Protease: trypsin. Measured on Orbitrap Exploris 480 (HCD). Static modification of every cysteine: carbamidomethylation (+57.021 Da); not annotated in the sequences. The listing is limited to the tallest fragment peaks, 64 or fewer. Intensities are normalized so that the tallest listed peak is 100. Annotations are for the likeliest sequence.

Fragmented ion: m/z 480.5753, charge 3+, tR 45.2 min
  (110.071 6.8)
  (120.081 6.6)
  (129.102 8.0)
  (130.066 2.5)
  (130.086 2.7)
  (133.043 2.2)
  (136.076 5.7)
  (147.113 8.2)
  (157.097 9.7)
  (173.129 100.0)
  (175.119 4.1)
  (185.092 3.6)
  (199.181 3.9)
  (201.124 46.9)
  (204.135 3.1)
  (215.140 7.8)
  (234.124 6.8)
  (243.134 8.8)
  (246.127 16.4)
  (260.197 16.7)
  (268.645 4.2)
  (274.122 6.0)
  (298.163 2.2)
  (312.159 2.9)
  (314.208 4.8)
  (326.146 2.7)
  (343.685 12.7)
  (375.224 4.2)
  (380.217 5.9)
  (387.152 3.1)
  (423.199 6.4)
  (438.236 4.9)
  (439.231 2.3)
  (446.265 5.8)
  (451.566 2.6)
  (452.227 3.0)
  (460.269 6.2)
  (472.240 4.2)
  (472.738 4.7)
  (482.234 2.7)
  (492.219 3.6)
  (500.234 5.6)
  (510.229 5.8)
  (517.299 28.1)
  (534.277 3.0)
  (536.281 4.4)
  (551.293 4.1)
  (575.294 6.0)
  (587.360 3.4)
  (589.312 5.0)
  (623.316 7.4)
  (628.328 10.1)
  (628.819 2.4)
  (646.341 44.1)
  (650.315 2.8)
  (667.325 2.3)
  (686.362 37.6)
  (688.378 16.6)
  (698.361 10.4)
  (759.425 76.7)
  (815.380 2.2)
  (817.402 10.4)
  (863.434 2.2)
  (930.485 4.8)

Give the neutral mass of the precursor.
Mass (neutral) 1438.704 Da, computed as (m/z − 1.00728) × 3.

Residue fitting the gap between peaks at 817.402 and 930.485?
Here the gap is 113.083, a match for leucine or isoleucine (L/I) with its residue mass of 113.084.

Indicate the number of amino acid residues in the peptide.
Residue count: 12.

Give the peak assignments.
175.119 y1, 460.269 y3, 589.312 y4, 686.362 y5, 343.685 y5^2, 817.402 y6, 930.485 y7, 534.277 y8^2, 451.566 y11^3, 185.092 b2, 510.229 b5, 623.316 b6, 312.159 b6^2, 492.219 b5-H2O, 157.097 a2, 482.234 a5, 326.146 internal STH, 423.199 internal PSTH, 439.231 internal STHI, 536.281 internal PSTHI, 667.325 internal PSTHIM, 110.071 immonium H

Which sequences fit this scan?
SPSTHIMPEWVR
Probability: 99%
Also possible: none found